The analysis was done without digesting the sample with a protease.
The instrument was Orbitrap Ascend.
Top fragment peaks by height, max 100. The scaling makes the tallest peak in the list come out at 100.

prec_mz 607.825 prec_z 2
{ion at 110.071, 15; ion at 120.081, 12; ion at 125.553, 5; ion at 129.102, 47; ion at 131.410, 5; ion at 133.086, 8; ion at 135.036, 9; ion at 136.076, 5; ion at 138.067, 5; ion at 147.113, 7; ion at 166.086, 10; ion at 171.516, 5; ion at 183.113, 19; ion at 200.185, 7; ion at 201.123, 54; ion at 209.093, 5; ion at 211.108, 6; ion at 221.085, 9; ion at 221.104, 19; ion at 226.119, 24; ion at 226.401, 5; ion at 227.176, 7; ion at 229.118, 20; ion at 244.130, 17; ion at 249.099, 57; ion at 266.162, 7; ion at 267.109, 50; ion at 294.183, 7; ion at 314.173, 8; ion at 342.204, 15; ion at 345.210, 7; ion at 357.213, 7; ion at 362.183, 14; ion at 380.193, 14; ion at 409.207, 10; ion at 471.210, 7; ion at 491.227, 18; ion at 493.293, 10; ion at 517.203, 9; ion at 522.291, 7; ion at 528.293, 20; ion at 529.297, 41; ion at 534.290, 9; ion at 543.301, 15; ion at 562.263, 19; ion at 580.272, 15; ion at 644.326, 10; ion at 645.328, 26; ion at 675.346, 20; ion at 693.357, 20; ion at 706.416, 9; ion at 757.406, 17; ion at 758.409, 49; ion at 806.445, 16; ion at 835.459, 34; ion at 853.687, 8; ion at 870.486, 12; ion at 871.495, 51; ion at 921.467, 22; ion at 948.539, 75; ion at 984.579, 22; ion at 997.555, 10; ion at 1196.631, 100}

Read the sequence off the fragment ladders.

The 2+ precursor at m/z 607.825 corresponds to a neutral mass of 1213.635 Da.

y ladder, starting at 19.018 for water plus a proton, read from the C-terminus:
y1 166.086: +147.068 = F
y2 294.183: +128.097 = K
y3 409.207: +115.024 = D
y4 522.291: +113.084 = L/I
y6 706.416: +184.125 = a mass that would fit A + L/I
y7 835.459: +129.043 = E
y8 948.539: +113.080 = L/I
From the end of the y ladder to the whole peptide (MH+): 266.10 = a mass that would fit E + H

From a start of one proton (1.007), the b ions read from the N-terminal end:
b2 267.109: +266.102 = a mass that would fit E + H
b3 380.193: +113.084 = L/I
b5 580.272: +200.079 = a mass that would fit A + E, or C + P
b6 693.357: +113.085 = L/I
b7 806.445: +113.088 = L/I
b8 921.467: +115.022 = D
Mass difference, last b ion to MH+ minus H2O: 275.17 = a mass that would fit F + K

Joining the ladders at b 580.272 and y 706.416: 71.04 = A

So far the sequence reads [gap 266.102]LEALLDKF, with masses in place of the unread parts. Each L may be isoleucine.

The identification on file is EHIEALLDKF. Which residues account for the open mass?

- EH: calculated 266.102, observed 266.102
Calculated mass 1213.634 Da; observed 1213.635 Da.

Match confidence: almost certain, 99%
Peak assignments: 110.07: immonium H | 120.08: immonium F | 166.09: y1 | 249.10: b2-H2O | 267.11: b2 | 294.18: y2 | 314.17: internal IEA | 342.20: internal LLD | 357.21: internal LDK | 362.18: b3-H2O | 380.19: b3 | 409.21: y3 | 491.23: b4-H2O | 522.29: y4 | 543.30: y9²⁺ | 562.26: b5-H2O | 580.27: b5 | 675.35: b6-H2O | 693.36: b6 | 706.42: y6 | 806.45: b7 | 835.46: y7 | 921.47: b8 | 948.54: y8